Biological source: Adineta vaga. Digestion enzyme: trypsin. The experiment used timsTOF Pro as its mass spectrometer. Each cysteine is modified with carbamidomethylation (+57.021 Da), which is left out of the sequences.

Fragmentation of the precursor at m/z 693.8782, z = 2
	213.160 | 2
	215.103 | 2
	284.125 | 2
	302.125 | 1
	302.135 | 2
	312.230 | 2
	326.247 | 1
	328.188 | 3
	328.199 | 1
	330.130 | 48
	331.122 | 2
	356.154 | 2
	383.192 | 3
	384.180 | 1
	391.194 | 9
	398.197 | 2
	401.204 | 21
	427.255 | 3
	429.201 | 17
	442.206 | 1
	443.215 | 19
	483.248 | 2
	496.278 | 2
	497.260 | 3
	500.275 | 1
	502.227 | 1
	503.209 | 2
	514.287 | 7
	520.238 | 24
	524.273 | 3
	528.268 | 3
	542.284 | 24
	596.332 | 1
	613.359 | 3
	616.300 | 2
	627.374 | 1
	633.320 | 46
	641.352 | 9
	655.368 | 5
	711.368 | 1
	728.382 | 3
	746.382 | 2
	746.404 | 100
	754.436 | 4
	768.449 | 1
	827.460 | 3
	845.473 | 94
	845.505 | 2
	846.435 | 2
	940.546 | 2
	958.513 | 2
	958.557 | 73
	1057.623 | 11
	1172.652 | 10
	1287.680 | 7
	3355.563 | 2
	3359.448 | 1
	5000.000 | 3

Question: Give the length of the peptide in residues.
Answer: Peptide length = 12 residues.

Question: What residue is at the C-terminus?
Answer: Arginine (R).

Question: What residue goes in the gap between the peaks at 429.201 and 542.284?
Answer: The step is 113.083; leucine or isoleucine (L/I) has residue mass 113.084 and matches it.

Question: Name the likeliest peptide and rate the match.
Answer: VDDVLVLLESER [99%]

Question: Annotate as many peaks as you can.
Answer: 391.194 is y3+ +SER; 520.238 is y4+ +E; 633.320 is y5+ +L; 746.404 is y6+ +L; 845.473 is y7+ +V; 958.557 is y8+ +L; 1057.623 is y9+ +V; 1172.652 is y10+ +D; 1287.680 is y11+ +D; 215.103 is b2+ +VD; 330.130 is b3+ +D; 429.201 is b4+ +V; 542.284 is b5+ +L; 641.352 is b6+ +V; 754.436 is b7+ +L; 502.227 is y4-H2O+; 503.209 is y4-NH3+; 616.300 is y5-NH3+; 827.460 is y7-H2O+; 940.546 is y8-H2O+; 524.273 is b5-H2O+; 302.135 is a3+; 401.204 is a4+; 514.287 is a5+; 613.359 is a6+; 213.160 is internal-VL; 312.230 is internal-VLV; 326.247 is internal-LVL; 328.188 is internal-DVL; 427.255 is internal-DVLV; 443.215 is internal-DDVL

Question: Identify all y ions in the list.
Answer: y3, y4, y5, y6, y7, y8, y9, y10 and y11.

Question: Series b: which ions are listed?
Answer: b2, b3, b4, b5, b6 and b7.